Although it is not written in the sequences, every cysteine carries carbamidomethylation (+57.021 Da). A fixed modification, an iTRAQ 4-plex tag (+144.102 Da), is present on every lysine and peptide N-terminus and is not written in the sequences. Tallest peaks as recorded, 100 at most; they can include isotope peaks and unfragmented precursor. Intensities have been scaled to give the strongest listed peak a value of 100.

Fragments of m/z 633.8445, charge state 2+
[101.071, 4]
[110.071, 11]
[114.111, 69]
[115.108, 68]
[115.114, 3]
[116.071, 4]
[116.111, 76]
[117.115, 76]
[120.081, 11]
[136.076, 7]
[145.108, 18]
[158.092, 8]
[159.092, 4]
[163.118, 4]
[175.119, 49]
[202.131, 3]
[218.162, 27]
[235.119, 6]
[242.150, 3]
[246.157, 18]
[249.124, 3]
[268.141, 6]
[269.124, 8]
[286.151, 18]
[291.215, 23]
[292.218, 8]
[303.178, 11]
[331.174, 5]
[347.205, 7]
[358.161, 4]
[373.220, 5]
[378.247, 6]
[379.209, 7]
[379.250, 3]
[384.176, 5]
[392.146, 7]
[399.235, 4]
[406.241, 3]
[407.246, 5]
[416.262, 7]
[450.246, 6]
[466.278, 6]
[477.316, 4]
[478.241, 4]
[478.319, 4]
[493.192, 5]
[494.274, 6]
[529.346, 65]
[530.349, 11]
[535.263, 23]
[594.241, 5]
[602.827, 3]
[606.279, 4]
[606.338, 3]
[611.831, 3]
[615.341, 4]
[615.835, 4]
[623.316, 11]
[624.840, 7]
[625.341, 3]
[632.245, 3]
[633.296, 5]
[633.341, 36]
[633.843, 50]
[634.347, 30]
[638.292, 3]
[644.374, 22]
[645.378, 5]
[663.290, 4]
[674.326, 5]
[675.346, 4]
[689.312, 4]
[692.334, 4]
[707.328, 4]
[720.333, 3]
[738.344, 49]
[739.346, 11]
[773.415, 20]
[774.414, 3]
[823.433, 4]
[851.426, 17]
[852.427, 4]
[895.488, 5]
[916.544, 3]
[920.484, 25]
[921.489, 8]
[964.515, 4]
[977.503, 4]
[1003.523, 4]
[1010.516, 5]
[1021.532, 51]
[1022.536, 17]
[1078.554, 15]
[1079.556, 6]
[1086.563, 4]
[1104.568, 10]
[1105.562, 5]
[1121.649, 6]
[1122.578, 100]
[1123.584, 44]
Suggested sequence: TTFEDLIQR (near certain)
Modifications: only the fixed ones | Formula: C53[13C]3H91N14[15N]O18 | Calculated monoisotopic mass: 1265.6738 Da | Mass error: +0.5 ppm | Explained intensity: 67% | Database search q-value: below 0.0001 | Protein match: Protein transport protein Sec31A (Sec31a, Q3UPL0) | Location: 1131-1139 | Protein's organism: Mus musculus | Precursor neutral mass: 1265.674 Da | Order taken from the database: none
Peak assignments: y(1)+ +R = 175.119, y(2)+ +Q = 303.178, y(3)+ +I = 416.262, y(4)+ +L = 529.346, y(5)+ +D = 644.374, y(6)+ +E = 773.415, y(7)+ +F = 920.484, y(8)+ +T = 1021.532, b(1)+ +T = 246.157, b(2)+ +T = 347.205, b(3)+ +F = 494.274, b(4)+ +E = 623.316, b(5)+ +D = 738.344, b(6)+ +L = 851.426, b(7)+ +I = 964.515, y(1)-NH3+ = 158.092, y(2)-NH3+ = 286.151, y(3)-NH3+ = 399.235, y(8)-H2O+ = 1003.523, b(5)-H2O+ = 720.333, a(1)+ = 218.162, a(3)+ = 466.278, a(6)+ = 823.433, precursor-H2O++ = 624.840, precursor++ = 633.843, internal-IQ = 242.150, internal-TF = 249.124, internal-EDL = 358.161, internal-FED = 392.146, internal-TFED = 493.192, Q immonium = 101.071, F immonium = 120.081, tag ion = 145.108, tag reporter = 114.111, tag reporter = 115.108, tag reporter = 115.114, tag reporter = 116.111, tag reporter = 117.115, y(4)+ M+1 = 530.349, precursor-H2O++ M+1 = 625.341, precursor++ M+1 = 634.347, y(5)+ M+1 = 645.378, b(5)+ M+1 = 739.346, y(6)+ M+1 = 774.414, b(6)+ M+1 = 852.427, y(7)+ M+1 = 921.489, y(8)+ M+1 = 1022.536

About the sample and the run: The specimen is from Mus musculus. Sample conditions: material: sperm; itraq mix: Cmtm4 knockout and wild type. Proteolysis was carried out with trypsin. Run on Q Exactive.